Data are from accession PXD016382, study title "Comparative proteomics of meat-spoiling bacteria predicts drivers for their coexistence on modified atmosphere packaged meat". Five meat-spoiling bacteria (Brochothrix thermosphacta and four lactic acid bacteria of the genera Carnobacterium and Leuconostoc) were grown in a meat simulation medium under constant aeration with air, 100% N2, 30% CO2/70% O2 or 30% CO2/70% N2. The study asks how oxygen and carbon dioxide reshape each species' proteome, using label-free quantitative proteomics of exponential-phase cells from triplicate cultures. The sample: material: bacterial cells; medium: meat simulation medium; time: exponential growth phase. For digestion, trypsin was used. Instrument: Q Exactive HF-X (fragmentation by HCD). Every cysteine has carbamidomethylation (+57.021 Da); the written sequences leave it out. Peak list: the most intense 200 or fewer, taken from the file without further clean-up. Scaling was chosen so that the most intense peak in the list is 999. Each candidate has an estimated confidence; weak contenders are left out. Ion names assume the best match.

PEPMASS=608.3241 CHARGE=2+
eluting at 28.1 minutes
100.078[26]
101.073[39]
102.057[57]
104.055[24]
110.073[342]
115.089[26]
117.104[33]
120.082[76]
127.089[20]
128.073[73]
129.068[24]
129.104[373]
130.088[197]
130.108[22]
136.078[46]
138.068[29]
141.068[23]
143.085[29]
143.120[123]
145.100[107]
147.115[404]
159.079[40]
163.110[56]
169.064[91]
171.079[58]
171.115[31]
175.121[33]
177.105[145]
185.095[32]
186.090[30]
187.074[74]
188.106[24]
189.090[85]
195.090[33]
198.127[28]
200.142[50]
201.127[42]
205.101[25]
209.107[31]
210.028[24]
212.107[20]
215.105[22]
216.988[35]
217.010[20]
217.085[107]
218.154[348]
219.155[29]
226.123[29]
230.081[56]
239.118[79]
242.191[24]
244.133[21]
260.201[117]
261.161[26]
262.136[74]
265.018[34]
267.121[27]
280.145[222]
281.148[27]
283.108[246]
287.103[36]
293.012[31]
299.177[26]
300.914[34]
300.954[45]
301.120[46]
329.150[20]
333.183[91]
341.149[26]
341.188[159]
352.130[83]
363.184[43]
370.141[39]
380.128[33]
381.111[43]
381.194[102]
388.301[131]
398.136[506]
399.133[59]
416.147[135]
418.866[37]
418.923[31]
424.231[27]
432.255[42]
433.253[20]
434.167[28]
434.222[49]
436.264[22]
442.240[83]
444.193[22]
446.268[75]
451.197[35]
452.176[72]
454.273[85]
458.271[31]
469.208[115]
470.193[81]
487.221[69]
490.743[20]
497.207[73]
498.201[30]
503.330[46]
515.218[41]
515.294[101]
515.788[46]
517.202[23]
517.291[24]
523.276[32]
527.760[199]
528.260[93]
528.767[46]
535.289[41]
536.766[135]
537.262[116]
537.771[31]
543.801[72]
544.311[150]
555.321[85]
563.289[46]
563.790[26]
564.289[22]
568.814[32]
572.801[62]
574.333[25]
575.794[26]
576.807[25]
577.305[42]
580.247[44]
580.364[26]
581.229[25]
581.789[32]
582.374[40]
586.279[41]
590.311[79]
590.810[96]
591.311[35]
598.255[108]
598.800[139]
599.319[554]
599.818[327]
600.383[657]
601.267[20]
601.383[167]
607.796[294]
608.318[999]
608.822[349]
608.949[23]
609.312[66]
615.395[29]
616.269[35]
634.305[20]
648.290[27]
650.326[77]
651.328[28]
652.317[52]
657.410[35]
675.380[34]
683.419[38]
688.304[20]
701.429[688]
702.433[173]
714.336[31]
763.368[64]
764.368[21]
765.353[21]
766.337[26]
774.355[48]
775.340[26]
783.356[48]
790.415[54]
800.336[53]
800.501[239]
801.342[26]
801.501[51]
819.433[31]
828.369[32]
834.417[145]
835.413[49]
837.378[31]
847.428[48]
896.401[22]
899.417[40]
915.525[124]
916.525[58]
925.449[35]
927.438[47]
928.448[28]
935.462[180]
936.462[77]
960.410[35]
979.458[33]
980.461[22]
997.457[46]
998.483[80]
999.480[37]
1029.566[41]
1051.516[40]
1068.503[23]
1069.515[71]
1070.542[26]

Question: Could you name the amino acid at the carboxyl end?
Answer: That is lysine (K).

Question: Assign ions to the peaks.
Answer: 147.115 y1 +K, 260.201 y2 +L, 388.301 y3 +K, 503.330 y4 +D, 600.383 y5 +P, 701.429 y6 +T, 800.501 y7 +V, 915.525 y8 +D, 458.271 y8++, 1029.566 y9 +N, 515.294 y9++, 543.801 y10++ +G, 187.074 b2 +EG, 301.120 b3 +N, 416.147 b4 +D, 515.218 b5 +V, 616.269 b6 +T, 129.104 y1-H2O, 130.088 y1-NH3, 242.191 y2-H2O, 582.374 y5-H2O, 683.419 y6-H2O, 535.289 y10-NH3++, 169.064 b2-H2O, 283.108 b3-H2O, 398.136 b4-H2O, 497.207 b5-H2O, 598.255 b6-H2O, 1051.516 b10-H2O, 102.057 a1, 159.079 a2, 487.221 a5, 599.319 p-H2O++, 201.127 int. VT, 215.105 int. DV, 230.081 int. ND, 244.133 int. DK, 287.103 int. GND, 329.150 int. NDV, 341.188 int. PDK, 454.273 int. PDKL, 130.108 y1-H2O isotope, 599.818 p-H2O++ isotope, 601.383 y5 isotope, 702.433 y6 isotope, 801.501 y7 isotope, 916.525 y8 isotope

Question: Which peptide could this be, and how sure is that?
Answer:
* EGNDVTPDKLK (confident)
Probable second peptide in the scan: AAHTAAEMVDAK (2+, m/z 607.81): 143.085 b2, 218.154 y2, 280.145 b3, 333.183 y3, 381.194 b4, 432.255 y4, 652.317 b7, 783.356 b8, 834.417 y8, 935.462 y9, 997.457 b10